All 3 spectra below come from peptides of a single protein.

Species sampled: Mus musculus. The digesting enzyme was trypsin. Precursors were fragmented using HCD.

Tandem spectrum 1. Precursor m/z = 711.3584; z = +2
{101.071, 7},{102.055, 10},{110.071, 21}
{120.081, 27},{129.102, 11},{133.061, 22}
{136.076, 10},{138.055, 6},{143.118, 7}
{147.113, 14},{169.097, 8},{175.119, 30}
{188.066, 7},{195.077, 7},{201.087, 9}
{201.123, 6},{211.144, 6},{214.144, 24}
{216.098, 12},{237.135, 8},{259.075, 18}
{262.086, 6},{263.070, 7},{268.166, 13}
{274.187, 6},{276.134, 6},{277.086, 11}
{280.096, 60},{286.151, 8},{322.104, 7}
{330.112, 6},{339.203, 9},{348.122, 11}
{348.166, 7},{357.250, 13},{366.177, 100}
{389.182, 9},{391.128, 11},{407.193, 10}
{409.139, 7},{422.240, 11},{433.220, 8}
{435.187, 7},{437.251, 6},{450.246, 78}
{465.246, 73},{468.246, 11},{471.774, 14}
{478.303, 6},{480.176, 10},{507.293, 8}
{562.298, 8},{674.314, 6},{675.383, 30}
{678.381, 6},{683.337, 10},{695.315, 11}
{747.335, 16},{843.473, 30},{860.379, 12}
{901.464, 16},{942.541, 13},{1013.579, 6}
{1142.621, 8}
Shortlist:
* DLHVPIPAVAEM[Oxidation]N 99%
Identified fragments:
{101.071, 7} = ?,{102.055, 10} = Imm-E,{110.071, 21} = Imm-H
{120.081, 27} = ?,{129.102, 11} = ?,{133.061, 22} = y1+
{136.076, 10} = ?,{138.055, 6} = ?,{143.118, 7} = ?
{147.113, 14} = ?,{169.097, 8} = int. PA,{175.119, 30} = ?
{188.066, 7} = ?,{195.077, 7} = ?,{201.087, 9} = int. AE
{201.123, 6} = a2+,{211.144, 6} = int. PI,{214.144, 24} = ?
{216.098, 12} = y2-CH4SO+,{237.135, 8} = int. HV,{259.075, 18} = int. EM[Oxidation]-H2O
{262.086, 6} = y2-H2O+,{263.070, 7} = y2-NH3+,{268.166, 13} = int. PAV
{274.187, 6} = ?,{276.134, 6} = ?,{277.086, 11} = int. EM[Oxidation]
{280.096, 60} = y2+,{286.151, 8} = ?,{322.104, 7} = ?
{330.112, 6} = int. AEM[Oxidation]-H2O,{339.203, 9} = int. PAVA,{348.122, 11} = int. AEM[Oxidation]
{348.166, 7} = b3-H2O+,{357.250, 13} = ?,{366.177, 100} = b3+
{389.182, 9} = ?,{391.128, 11} = y3-H2O+,{407.193, 10} = ?
{409.139, 7} = y3+,{422.240, 11} = b8++,{433.220, 8} = ?
{435.187, 7} = ?,{437.251, 6} = a4+,{450.246, 78} = ?
{465.246, 73} = b4+,{468.246, 11} = int. PAVAE,{471.774, 14} = b9++
{478.303, 6} = int. PIPAV,{480.176, 10} = y4+,{507.293, 8} = b10++
{562.298, 8} = b5+,{674.314, 6} = ?,{675.383, 30} = b6+
{678.381, 6} = ?,{683.337, 10} = y7-CH4SO+,{695.315, 11} = ?
{747.335, 16} = y7+,{843.473, 30} = b8+,{860.379, 12} = ?
{901.464, 16} = ?,{942.541, 13} = b9+,{1013.579, 6} = b10+
{1142.621, 8} = b11+

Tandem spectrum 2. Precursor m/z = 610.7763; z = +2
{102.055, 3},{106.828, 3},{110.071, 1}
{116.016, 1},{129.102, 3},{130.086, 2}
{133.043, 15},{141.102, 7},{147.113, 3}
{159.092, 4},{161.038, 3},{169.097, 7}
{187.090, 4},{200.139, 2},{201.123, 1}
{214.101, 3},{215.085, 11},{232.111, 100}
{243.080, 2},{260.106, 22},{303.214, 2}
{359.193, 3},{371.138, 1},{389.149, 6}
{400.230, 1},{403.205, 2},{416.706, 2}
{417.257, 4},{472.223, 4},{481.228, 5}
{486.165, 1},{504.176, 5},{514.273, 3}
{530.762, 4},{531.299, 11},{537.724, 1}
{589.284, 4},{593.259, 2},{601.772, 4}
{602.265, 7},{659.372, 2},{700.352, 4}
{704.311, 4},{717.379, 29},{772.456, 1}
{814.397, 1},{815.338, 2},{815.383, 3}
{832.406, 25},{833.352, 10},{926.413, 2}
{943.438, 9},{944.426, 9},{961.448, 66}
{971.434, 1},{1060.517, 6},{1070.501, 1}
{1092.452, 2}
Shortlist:
* C[Carbamidomethyl]VEDWNNRK 99%
Identified fragments:
{102.055, 3} = Imm-E,{106.828, 3} = ?,{110.071, 1} = ?
{116.016, 1} = ?,{129.102, 3} = y1-H2O+,{130.086, 2} = y1-NH3+
{133.043, 15} = a1+,{141.102, 7} = ?,{147.113, 3} = y1+
{159.092, 4} = Imm-W,{161.038, 3} = ?,{169.097, 7} = ?
{187.090, 4} = ?,{200.139, 2} = ?,{201.123, 1} = ?
{214.101, 3} = ?,{215.085, 11} = ?,{232.111, 100} = a2+
{243.080, 2} = ?,{260.106, 22} = b2+,{303.214, 2} = y2+
{359.193, 3} = y5++,{371.138, 1} = b3-H2O+,{389.149, 6} = b3+
{400.230, 1} = y3-NH3+,{403.205, 2} = ?,{416.706, 2} = y6++
{417.257, 4} = y3+,{472.223, 4} = y7-H2O++,{481.228, 5} = y7++
{486.165, 1} = b4-H2O+,{504.176, 5} = b4+,{514.273, 3} = y4-NH3+
{530.762, 4} = y8++,{531.299, 11} = y4+,{537.724, 1} = b8++
{589.284, 4} = ?,{593.259, 2} = ?,{601.772, 4} = precursor-H2O++
{602.265, 7} = precursor-NH3++,{659.372, 2} = ?,{700.352, 4} = y5-NH3+
{704.311, 4} = ?,{717.379, 29} = y5+,{772.456, 1} = ?
{814.397, 1} = y6-H2O+,{815.338, 2} = ?,{815.383, 3} = y6-NH3+
{832.406, 25} = y6+,{833.352, 10} = ?,{926.413, 2} = ?
{943.438, 9} = y7-H2O+,{944.426, 9} = y7-NH3+,{961.448, 66} = y7+
{971.434, 1} = ?,{1060.517, 6} = y8+,{1070.501, 1} = ?
{1092.452, 2} = ?

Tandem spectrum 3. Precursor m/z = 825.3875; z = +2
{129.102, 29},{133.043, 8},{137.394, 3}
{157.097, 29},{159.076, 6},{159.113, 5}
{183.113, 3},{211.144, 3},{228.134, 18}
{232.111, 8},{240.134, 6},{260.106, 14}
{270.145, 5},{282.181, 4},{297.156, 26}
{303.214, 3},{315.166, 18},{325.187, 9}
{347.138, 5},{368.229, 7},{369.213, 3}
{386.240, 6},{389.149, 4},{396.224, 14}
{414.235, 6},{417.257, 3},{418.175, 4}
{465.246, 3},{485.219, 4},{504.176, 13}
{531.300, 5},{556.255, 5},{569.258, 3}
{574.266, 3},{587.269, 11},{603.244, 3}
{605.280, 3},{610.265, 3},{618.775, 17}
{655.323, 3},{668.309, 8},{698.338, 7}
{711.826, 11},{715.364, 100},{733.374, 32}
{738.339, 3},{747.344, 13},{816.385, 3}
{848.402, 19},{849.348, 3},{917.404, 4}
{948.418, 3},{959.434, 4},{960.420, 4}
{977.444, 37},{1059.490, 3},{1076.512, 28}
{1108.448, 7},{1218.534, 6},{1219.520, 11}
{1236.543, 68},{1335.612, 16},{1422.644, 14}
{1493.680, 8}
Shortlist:
* GVASVC[Carbamidomethyl]VEDW[Oxidation]NNRK 90%
Identified fragments:
{129.102, 29} = a2+,{133.043, 8} = Imm-C(cam),{137.394, 3} = ?
{157.097, 29} = b2+,{159.076, 6} = int. AS,{159.113, 5} = ?
{183.113, 3} = ?,{211.144, 3} = ?,{228.134, 18} = b3+
{232.111, 8} = int. VC[Carbamidomethyl]-CO,{240.134, 6} = ?,{260.106, 14} = int. VC[Carbamidomethyl]
{270.145, 5} = ?,{282.181, 4} = ?,{297.156, 26} = b4-H2O+
{303.214, 3} = y2+,{315.166, 18} = b4+,{325.187, 9} = ?
{347.138, 5} = int. SVC[Carbamidomethyl],{368.229, 7} = ?,{369.213, 3} = ?
{386.240, 6} = a5+,{389.149, 4} = int. C[Carbamidomethyl]VE,{396.224, 14} = b5-H2O+
{414.235, 6} = b5+,{417.257, 3} = y3+,{418.175, 4} = int. ASVC[Carbamidomethyl]
{465.246, 3} = ?,{485.219, 4} = ?,{504.176, 13} = int. C[Carbamidomethyl]VED
{531.300, 5} = y4+,{556.255, 5} = b6-H2O+,{569.258, 3} = ?
{574.266, 3} = b6+,{587.269, 11} = int. W[Oxidation]NNR,{603.244, 3} = ?
{605.280, 3} = ?,{610.265, 3} = y9-NH3++,{618.775, 17} = y9++
{655.323, 3} = b7-H2O+,{668.309, 8} = y10++,{698.338, 7} = ?
{711.826, 11} = y11++,{715.364, 100} = ?,{733.374, 32} = y5+
{738.339, 3} = y12-H2O++,{747.344, 13} = y12++,{816.385, 3} = precursor-H2O++
{848.402, 19} = y6+,{849.348, 3} = ?,{917.404, 4} = b9+
{948.418, 3} = ?,{959.434, 4} = y7-H2O+,{960.420, 4} = y7-NH3+
{977.444, 37} = y7+,{1059.490, 3} = y8-NH3+,{1076.512, 28} = y8+
{1108.448, 7} = ?,{1218.534, 6} = y9-H2O+,{1219.520, 11} = y9-NH3+
{1236.543, 68} = y9+,{1335.612, 16} = y10+,{1422.644, 14} = y11+
{1493.680, 8} = y12+

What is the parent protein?
Immunoglobulin heavy constant mu (Ighm, P01872).

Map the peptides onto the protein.
DLHVPIPAVAEMN (98-110), GVASVCVEDWNNRK (287-300), CVEDWNNRK (292-300).

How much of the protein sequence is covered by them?
Of the 454 residues in the protein, the peptides cover 27, or 6%.